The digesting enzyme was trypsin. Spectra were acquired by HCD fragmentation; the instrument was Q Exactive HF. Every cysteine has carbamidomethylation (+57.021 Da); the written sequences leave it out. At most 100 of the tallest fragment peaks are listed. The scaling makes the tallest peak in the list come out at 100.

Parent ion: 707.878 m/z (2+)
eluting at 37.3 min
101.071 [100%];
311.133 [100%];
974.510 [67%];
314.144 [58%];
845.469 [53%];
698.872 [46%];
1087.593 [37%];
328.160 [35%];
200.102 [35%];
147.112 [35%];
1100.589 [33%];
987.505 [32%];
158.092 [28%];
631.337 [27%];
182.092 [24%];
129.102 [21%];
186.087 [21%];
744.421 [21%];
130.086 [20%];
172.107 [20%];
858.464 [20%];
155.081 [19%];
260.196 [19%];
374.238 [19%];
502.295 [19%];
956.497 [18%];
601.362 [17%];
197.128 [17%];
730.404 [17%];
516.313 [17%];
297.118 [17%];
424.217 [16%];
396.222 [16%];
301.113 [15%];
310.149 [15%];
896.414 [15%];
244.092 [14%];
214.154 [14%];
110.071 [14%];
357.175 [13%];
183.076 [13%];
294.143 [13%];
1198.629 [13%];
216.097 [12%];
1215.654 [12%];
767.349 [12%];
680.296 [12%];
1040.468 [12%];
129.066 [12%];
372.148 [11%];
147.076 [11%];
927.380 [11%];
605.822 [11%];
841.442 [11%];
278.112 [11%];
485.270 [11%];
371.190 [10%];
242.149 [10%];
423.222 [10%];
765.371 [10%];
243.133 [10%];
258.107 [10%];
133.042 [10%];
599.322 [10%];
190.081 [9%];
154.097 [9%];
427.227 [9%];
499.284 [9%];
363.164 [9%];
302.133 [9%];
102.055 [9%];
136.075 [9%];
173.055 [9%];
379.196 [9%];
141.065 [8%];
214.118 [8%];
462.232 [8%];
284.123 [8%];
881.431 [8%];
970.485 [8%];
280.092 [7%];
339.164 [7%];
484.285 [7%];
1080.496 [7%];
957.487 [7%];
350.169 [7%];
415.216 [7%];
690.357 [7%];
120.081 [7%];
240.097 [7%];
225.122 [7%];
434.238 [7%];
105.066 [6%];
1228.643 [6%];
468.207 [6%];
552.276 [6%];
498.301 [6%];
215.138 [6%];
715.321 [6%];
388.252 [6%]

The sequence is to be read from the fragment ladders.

The precursor at m/z 707.878, charge 2+, has a neutral mass of 1413.741 Da.

y series, reading in from the C-terminus, initial value water plus a proton (19.018):
y1 147.112: +128.094 = K
y2 260.196: +113.084 = L/I
y3 388.252: +128.056 = Q
y4 516.313: +128.061 = Q
y5 631.337: +115.024 = D
y6 744.421: +113.084 = L/I
y7 845.469: +101.048 = T
y8 974.510: +129.041 = E
y9 1087.593: +113.083 = L/I
y10 1215.654: +128.061 = Q
From the last y ion to the whole peptide (MH+): 199.09 = a gap that fits A + Q (order open)

Series: b; read from: N-terminus; start: a proton (1.007):
b2 200.102: +199.095 = a gap that fits A + Q (order open)
b3 328.160: +128.058 = Q

Result: <gap 199.095>QLETLDQQLK, incomplete where a mass is shown. Read L as L or I.

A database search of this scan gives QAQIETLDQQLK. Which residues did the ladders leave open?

QA accounts for the 199.095 gap (calc. 199.096).
Calculated mass 1413.746 Da; observed 1413.741 Da.

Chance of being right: 99%
Annotated peaks:
- 101.07: a1
- 102.06: imm. E
- 129.10: y1-H2O
- 130.09: y1-NH3
- 147.11: y1
- 172.11: a2
- 182.09: b2-H2O
- 183.08: b2-NH3
- 197.13: internal TL-H2O
- 200.10: b2
- 214.15: internal QI-CO
- 215.14: internal TL
- 216.10: internal DQ-CO
- 225.12: internal IE-H2O
- 242.15: internal QI
- 243.13: internal IE
- 244.09: internal DQ
- 260.20: y2
- 310.15: b3-H2O
- 311.13: b3-NH3
- 328.16: b3
- 357.18: internal LDQ
- 371.19: internal QIE
- 372.15: internal DQQ
- 388.25: y3
- 424.22: b4-NH3
- 498.30: y4-H2O
- 499.28: y4-NH3
- 516.31: y4
- 552.28: b5-H2O
- 599.32: y10-H2O++
- 631.34: y5
- 698.87: precursor-H2O++
- 744.42: y6
- 845.47: y7
- 881.43: b8-H2O
- 956.50: y8-H2O
- 957.49: y8-NH3
- 974.51: y8
- 1087.59: y9
- 1198.63: y10-NH3
- 1215.65: y10